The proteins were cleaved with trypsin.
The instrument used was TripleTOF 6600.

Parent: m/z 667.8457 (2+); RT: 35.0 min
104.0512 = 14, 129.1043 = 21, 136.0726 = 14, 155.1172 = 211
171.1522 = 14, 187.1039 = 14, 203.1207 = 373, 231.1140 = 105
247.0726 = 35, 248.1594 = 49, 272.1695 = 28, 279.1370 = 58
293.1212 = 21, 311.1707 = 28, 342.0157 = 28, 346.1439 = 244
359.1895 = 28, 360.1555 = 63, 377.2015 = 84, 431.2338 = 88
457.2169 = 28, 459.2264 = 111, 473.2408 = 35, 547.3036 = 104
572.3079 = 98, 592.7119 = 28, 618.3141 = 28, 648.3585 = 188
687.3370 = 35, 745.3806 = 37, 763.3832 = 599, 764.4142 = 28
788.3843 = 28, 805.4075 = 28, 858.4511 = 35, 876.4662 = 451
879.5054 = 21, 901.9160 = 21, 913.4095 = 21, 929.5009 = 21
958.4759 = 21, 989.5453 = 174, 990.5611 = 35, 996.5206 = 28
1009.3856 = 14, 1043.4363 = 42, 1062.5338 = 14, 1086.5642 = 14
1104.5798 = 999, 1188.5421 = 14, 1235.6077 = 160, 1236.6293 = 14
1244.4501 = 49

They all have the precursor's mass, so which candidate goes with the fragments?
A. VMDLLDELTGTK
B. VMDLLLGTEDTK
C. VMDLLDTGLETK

C, peptide VMDLLDTGLETK. b and y ions with a match: 13 for A, 11 for B and 17 for C.

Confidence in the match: almost certain
Peak labels: {"y2 +TK": 248.1594, "y3 +E": 377.2015, "y5 +GL": 547.3036, "y6 +T": 648.3585, "y7 +D": 763.3832, "y8 +L": 876.4662, "y9 +L": 989.5453, "y10 +D": 1104.5798, "y11 +M": 1235.6077, "y11^2": 618.3141, "b2 +VM": 231.1140, "b3 +D": 346.1439, "b4 +L": 459.2264, "b5 +L": 572.3079, "b6 +D": 687.3370, "b7 +T": 788.3843, "b9 +GL": 958.4759, "y3-H2O": 359.1895, "y7-H2O": 745.3806, "y8-H2O": 858.4511, "y10-H2O": 1086.5642, "a2": 203.1207, "a4": 431.2338, "internal MD": 247.0726, "internal MDL": 360.1555, "internal MDLL": 473.2408, "imm(M)": 104.0512}